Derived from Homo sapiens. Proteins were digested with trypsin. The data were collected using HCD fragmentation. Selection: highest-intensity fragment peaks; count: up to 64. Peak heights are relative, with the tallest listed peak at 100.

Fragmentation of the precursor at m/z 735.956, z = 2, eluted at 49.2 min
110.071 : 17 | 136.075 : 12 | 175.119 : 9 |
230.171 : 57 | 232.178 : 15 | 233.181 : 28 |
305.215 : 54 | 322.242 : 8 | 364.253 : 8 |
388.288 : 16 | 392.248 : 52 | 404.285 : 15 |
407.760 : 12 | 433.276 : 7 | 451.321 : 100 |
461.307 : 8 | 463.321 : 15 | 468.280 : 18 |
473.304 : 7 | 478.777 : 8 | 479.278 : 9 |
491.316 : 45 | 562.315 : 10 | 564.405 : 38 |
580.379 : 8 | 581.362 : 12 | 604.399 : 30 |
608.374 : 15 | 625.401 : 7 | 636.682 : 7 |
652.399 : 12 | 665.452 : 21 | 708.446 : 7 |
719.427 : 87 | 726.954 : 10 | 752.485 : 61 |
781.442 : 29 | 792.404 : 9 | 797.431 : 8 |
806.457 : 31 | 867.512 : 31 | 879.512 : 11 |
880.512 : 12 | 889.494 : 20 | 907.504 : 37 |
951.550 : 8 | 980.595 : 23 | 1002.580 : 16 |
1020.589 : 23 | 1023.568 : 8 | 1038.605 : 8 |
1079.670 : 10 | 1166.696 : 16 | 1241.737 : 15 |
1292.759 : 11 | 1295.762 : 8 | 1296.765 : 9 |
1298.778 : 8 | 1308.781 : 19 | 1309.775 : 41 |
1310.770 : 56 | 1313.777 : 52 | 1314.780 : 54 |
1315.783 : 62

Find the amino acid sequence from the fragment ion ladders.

Precursor at m/z 735.956 and 2+, hence neutral mass 1469.897 Da.

y ladder, starting at 19.018 for water plus a proton, read from the C-terminus:
y1 451.321: +432.303 = K(+304.21)
y2 564.405: +113.084 = L/I
y3 665.452: +101.047 = T
y4 752.485: +87.033 = S
y5 867.512: +115.027 = D
y6 980.595: +113.083 = L/I
y7 1079.670: +99.075 = V
Subtract the last y ion from the whole peptide (MH+): 391.23 = S with the terminal +304.21

b ladder, starting at 1.007 for a proton, read from the N-terminus:
b1 392.248: +391.241 = S with the terminal +304.21
b2 491.316: +99.068 = V
b3 604.399: +113.083 = L/I
b4 719.427: +115.028 = D
b5 806.457: +87.030 = S
b6 907.504: +101.047 = T
b7 1020.589: +113.085 = L/I
Taking water and the last b ion from MH+ leaves 432.31 = K(+304.21)

The match is [TMTpro]-SVLDSTLK[TMTpro] (calculated mass 1469.895 Da). Telling L from I takes more than these masses.

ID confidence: 0.99
Annotated peaks:
tag ion 305.215
a1 364.253
b1 392.248
y1 451.321
a2 463.321
b2-H2O 473.304
b2 491.316
y2 564.405
b3 604.399
y3 665.452
b4 719.427
precursor-H2O(2+) 726.954
y4 752.485
b5 806.457
y5 867.512
a6 879.512
a6 13C 880.512
b6-H2O 889.494
b6 907.504
y6 980.595
b7-H2O 1002.580
b7 1020.589
y7 1079.670